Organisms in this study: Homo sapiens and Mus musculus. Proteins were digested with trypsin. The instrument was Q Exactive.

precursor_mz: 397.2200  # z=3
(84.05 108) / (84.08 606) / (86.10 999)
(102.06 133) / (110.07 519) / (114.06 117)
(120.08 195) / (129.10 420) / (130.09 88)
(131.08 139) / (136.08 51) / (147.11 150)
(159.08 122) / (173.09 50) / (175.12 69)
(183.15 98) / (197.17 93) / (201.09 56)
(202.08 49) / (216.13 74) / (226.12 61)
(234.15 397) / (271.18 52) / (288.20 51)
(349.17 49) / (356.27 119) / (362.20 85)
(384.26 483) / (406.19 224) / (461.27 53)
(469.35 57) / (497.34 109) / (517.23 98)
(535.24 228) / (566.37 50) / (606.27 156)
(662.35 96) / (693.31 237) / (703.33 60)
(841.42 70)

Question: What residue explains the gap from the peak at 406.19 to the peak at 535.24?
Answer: Spacing 129.05 -> glutamate (E), residue mass 129.04.

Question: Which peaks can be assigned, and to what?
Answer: 84.05 -> E-H2O immonium, 84.08 -> K-NH3 immonium, 86.10 -> L/I immonium, 102.06 -> E immonium, 129.10 -> y(1)-H2O, 130.09 -> y(1)-NH3, 131.08 -> internal SA-CO, 147.11 -> y(1), 159.08 -> internal SA, 173.09 -> internal AE-CO, 201.09 -> internal AE, 216.13 -> y(2)-H2O, 234.15 -> y(2), 271.18 -> b(3), 349.17 -> y(3), 356.27 -> a(4), 384.26 -> b(4), 406.19 -> y(4), 469.35 -> a(5), 497.34 -> b(5), 517.23 -> y(5)-H2O, 535.24 -> y(5), 566.37 -> b(6)-H2O, 606.27 -> y(6), 693.31 -> y(7)

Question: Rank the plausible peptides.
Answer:
  KAAIISAEGDSK | 0.99

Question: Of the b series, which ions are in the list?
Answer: b3, b4 and b5.

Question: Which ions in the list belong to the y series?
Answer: y1, y2, y3, y4, y5, y6 and y7.